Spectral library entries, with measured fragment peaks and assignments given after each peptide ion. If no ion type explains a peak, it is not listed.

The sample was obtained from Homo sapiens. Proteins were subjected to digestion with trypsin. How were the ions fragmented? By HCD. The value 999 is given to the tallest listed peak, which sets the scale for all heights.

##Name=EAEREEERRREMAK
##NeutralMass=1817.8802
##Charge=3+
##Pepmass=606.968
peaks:
- 129.103|19 = y1-H2O+
- 395.722|12 = y6++
- 460.223|53 = y4-H2O+
- 465.257|20 = y7-NH3++
- 473.772|121 = y7++
- 478.233|29 = y4+
- 486.234|13 = b4+
- 497.262|50 = y11+++
- 515.236|26 = b8++
- 529.292|29 = y8-H2O++
- 529.781|51 = y8-NH3++
- 538.294|113 = y8++
- 593.805|16 = y9-H2O++
- 600.965|580 = precursor-H2O+++
- 601.296|999 = precursor-NH3+++
- 602.814|47 = y9++
- 615.273|55 = b5+
- 634.333|19 = y5+
- 671.336|51 = b10++
- 716.325|27 = a6+
- 726.304|20 = b6-H2O+
- 744.315|138 = b6+
- 845.363|17 = a7+
- 873.357|96 = b7+
$$$$
Confidence: very high

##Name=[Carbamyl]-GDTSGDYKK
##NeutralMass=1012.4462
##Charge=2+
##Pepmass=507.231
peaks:
- 127.050|109 = internal SG-H2O
- 129.102|698 = y1-H2O+
- 130.086|162 = y1-NH3+
- 136.076|156 = Y immonium
- 145.061|93 = internal SG
- 147.113|228 = y1+
- 161.092|81 = internal TS-CO
- 171.077|154 = internal TS-H2O
- 173.056|212 = internal GD
- 189.087|216 = internal TS
- 199.071|48 = internal DT-H2O
- 216.062|316 = b2+
- 217.082|62 = internal DT
- 228.098|129 = internal TSG-H2O
- 246.109|49 = internal TSG
- 257.197|52 = y2-H2O+
- 260.088|213 = internal SGD
- 275.208|308 = y2+
- 289.114|89 = a3+
- 292.166|300 = internal YK
- 299.099|151 = b3-H2O+
- 317.109|110 = b3+
- 349.179|101 = y6++
- 361.135|89 = internal DTSG
- 386.131|93 = b4-H2O+
- 390.698|95 = y7-H2O++
- 399.703|200 = y7++
- 423.151|91 = internal SGDY
- 438.271|412 = y3+
- 448.211|90 = y8-H2O++
- 457.215|50 = y8++
- 553.298|85 = y4+
- 592.309|45 = y5-H2O+
- 610.319|641 = y5+
- 679.341|78 = y6-H2O+
- 697.351|999 = y6+
- 798.399|388 = y7+
- 895.411|41 = y8-H2O+
- 913.426|121 = y8+
$$$$
Confidence: very high

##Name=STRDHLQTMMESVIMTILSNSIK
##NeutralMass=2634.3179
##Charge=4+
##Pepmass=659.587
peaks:
- 187.145|143 = internal TI-CO
- 215.084|45 = internal TM-H2O
- 215.139|46 = internal TI
- 233.095|37 = internal TM
- 260.196|35 = y2+
- 347.229|111 = y3+
- 402.199|44 = internal LSNS
- 419.712|133 = b7++
- 461.275|80 = y4+
- 470.234|188 = b8++
- 526.752|75 = b9-H2O++
- 535.757|235 = b9++
- 548.305|518 = y5+
- 597.273|108 = b5+
- 601.274|176 = b10++
- 661.388|976 = y6+
- 665.797|435 = b11++
- 700.308|999 = b12-H2O++
- 709.313|664 = b12++
- 749.843|679 = b13-H2O++
- 758.849|291 = b13++
- 774.473|460 = y7+
- 815.388|240 = b14++
- 838.415|181 = b7+
- 875.519|595 = y8+
- 922.437|126 = b8-NH3+
- 988.544|115 = y9-H2O+
- 1006.559|386 = y9+
- 1070.509|131 = b9+
- 1101.636|35 = y10-H2O+
- 1119.655|83 = y10+
- 1516.684|37 = b13+
- 1517.699|40 = b13+ isotope
$$$$
Confidence: very high

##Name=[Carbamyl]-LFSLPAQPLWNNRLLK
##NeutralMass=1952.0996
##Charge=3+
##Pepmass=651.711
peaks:
- 147.113|55 = y1+
- 157.097|278 = b1+
- 169.098|59 = internal PA
- 199.181|51 = internal LL-CO
- 207.113|149 = internal FS-CO
- 227.175|46 = internal LL
- 235.108|130 = internal FS
- 297.156|354 = internal PAQ
- 304.166|126 = b2+
- 330.182|229 = internal FSL-H2O
- 348.192|50 = internal FSL
- 373.187|400 = b3-H2O+
- 391.199|41 = b3+
- 577.347|127 = y9++
- 632.867|113 = y10-NH3++
- 641.369|48 = y10++
- 643.415|45 = y5+
- 676.899|46 = y11++
- 725.420|845 = y12++
- 781.960|115 = y13++
- 782.463|131 = y13++ isotope
- 825.481|124 = y14++
- 894.996|175 = b15-H2O++
- 943.536|94 = y7+
- 1056.634|47 = y8+
- 1136.671|41 = y9-NH3+
- 1153.683|999 = y9+
- 1449.844|46 = y12+
$$$$
Confidence: very high